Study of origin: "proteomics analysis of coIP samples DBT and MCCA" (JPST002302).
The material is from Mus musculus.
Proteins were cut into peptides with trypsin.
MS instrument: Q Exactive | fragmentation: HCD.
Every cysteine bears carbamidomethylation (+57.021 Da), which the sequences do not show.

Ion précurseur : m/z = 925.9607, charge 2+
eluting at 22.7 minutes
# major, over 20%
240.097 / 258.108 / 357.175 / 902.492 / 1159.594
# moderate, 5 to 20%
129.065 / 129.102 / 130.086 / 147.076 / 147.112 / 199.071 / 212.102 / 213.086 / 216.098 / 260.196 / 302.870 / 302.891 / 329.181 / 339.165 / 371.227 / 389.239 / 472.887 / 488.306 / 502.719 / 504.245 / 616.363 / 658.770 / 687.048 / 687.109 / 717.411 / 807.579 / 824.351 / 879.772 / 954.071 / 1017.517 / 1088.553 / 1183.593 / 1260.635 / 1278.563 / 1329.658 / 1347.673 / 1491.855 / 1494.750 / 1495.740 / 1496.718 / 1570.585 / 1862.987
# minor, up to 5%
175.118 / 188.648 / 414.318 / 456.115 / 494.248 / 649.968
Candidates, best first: {"(+42.01)-SQVFSTAADGQTQVEIK": "90%"}
Modifications: acetylation on the N-terminus
Molecular formula: C79H127N21O30
Bond coverage: 14 of 16
Protein: Stress-70 protein, mitochondrial (Hspa9, P38647)
Taxon: Mus musculus
Measured neutral mass: 1849.907 Da
Order taken from the database: S1-Q2, G10-Q11
Explained peaks: [(129.102, "y1-H2O"), (130.086, "y1-NH3"), (147.112, "y1"), (240.097, "b2-H2O"), (258.108, "b2"), (260.196, "y2"), (329.181, "a3"), (339.165, "b3-H2O"), (357.175, "b3"), (371.227, "y3-H2O"), (389.239, "y3"), (488.306, "y4"), (504.245, "b4"), (616.363, "y5"), (717.411, "y6"), (902.492, "y8"), (1017.517, "y9"), (1088.553, "y10"), (1159.594, "y11"), (1260.635, "y12"), (1329.658, "y13-H2O"), (1347.673, "y13"), (1494.750, "y14")]